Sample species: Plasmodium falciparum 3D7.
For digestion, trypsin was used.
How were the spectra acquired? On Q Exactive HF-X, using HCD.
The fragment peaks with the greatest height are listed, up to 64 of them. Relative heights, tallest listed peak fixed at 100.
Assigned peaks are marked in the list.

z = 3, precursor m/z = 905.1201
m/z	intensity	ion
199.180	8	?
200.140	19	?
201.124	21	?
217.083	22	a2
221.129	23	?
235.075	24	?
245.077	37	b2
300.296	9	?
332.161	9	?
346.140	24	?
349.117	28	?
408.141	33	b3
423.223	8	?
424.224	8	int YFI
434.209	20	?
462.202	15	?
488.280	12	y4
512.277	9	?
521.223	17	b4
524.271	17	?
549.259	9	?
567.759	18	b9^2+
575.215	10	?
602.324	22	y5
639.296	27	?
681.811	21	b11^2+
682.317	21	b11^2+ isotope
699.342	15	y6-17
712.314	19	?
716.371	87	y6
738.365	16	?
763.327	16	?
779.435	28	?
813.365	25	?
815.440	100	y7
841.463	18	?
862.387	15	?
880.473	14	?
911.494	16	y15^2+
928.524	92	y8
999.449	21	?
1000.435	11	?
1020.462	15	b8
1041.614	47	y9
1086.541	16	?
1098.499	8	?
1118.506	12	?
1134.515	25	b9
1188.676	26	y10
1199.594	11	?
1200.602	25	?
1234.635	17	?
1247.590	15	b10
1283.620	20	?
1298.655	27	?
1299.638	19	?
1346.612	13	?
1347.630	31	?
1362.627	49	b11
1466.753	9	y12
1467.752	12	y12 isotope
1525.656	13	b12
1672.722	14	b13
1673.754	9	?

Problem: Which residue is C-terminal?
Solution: Lysine (K).

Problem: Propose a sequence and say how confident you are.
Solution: DEYLKENQNIDYFILVNNNQVK
Confidence: near certain, 99%
Likely interfering peptide: SM[+15.9949]NIM[+15.9949]NSFLVDTFEK/2 at m/z 904.42, with 235.08 b2; 349.12 b3; 423.22 y3; 462.20 b4; 524.27 y4; 639.30 y5; 738.37 y6; 1199.59 y10